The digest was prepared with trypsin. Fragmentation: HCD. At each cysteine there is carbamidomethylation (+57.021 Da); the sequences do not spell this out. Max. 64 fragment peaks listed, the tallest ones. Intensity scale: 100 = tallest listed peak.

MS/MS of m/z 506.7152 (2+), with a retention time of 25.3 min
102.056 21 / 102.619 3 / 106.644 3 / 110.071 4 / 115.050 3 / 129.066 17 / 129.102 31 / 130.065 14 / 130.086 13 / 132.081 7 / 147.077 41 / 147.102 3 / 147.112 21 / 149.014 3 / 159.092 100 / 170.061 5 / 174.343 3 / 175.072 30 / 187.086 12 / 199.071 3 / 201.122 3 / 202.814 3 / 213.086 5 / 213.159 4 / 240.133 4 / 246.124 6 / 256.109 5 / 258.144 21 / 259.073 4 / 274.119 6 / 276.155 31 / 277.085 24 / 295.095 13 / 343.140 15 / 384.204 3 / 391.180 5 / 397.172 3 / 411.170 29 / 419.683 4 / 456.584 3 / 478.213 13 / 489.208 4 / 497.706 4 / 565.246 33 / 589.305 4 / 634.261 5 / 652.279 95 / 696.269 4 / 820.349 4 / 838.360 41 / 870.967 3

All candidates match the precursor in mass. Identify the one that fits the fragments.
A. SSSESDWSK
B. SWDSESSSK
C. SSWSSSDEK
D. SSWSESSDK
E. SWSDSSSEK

Option: C; peptide: SSWSSSDEK. b and y ion matches: 4 for A, 2 for B, 9 for C, 6 for D and 4 for E.

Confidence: 0.99
Fragment ions: 159.092: immonium W; 652.279: y6; 838.360: y7; 147.077: a2; 565.246: y5; 276.155: y2; 129.102: y1-H2O; 175.072: b2; 411.170: y7-NH3++; 102.056: immonium E; 258.144: y2-H2O; 147.112: y1; 343.140: b3-H2O; 478.213: y4; 130.086: y1-NH3; 274.119: y5-H2O++; 391.180: y3; 634.261: y6-H2O; 497.706: precursor-H2O++; 419.683: y7++; 820.349: y7-H2O